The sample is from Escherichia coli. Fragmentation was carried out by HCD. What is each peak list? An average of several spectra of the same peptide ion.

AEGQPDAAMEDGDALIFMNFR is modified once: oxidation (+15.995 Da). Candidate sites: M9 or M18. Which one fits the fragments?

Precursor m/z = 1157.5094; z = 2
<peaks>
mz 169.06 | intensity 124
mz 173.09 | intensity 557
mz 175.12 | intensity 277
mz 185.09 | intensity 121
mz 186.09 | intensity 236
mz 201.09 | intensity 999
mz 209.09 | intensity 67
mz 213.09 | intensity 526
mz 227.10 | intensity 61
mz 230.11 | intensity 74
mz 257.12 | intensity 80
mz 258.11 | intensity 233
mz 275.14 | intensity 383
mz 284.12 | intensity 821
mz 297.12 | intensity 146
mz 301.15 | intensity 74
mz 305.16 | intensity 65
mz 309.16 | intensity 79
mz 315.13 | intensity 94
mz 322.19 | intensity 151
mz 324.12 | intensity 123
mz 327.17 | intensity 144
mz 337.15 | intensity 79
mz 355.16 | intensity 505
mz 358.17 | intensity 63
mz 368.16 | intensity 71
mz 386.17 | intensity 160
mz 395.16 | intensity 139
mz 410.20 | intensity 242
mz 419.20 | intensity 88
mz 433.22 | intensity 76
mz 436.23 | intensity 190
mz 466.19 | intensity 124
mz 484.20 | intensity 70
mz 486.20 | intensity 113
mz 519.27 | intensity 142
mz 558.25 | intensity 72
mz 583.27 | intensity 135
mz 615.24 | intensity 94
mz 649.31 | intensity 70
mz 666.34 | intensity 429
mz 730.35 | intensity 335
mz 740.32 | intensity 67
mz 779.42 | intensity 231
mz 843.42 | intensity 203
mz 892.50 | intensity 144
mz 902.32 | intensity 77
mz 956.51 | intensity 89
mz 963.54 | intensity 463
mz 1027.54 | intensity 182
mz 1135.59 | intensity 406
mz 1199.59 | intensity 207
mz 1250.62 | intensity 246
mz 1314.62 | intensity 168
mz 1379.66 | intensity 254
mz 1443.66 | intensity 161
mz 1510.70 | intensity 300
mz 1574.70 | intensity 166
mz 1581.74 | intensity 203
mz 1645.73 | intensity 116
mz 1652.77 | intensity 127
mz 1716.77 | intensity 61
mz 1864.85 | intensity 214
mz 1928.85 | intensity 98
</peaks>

Assigned site M18: AEGQPDAAMEDGDALIFM(ox)NFR. Agreement with y6 at 843.42, y8 at 1027.54 and y10 at 1199.59 is found for M18 but not for M9.

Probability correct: 99%
Matched peaks: 175.12 = y1, 322.19 = y2, 436.23 = y3, 583.27 = y4, 843.42 = y6, 956.51 = y7, 1027.54 = y8, 1199.59 = y10, 1314.62 = y11, 1443.66 = y12, 1574.70 = y13, 1645.73 = y14, 1716.77 = y15, 1928.85 = y17, 201.09 = b2, 258.11 = b3, 386.17 = b4, 740.32 = b8, 305.16 = y2-NH3, 419.20 = y3-NH3, 519.27 = y4-CH4SO, 666.34 = y5-CH4SO, 779.42 = y6-CH4SO, 892.50 = y7-CH4SO, 963.54 = y8-CH4SO, 1135.59 = y10-CH4SO, 1250.62 = y11-CH4SO, 1379.66 = y12-CH4SO, 1510.70 = y13-CH4SO, 1581.74 = y14-CH4SO, 1652.77 = y15-CH4SO, 1864.85 = y17-CH4SO, 368.16 = b4-H2O, 466.19 = b5-NH3, 173.09 = a2, 230.11 = a3, 358.17 = a4, 284.12 = internal PDA, 297.12 = internal EGQ-H2O, 315.13 = internal EGQ, 355.16 = internal PDAA, 486.20 = internal PDAAM, 615.24 = internal PDAAME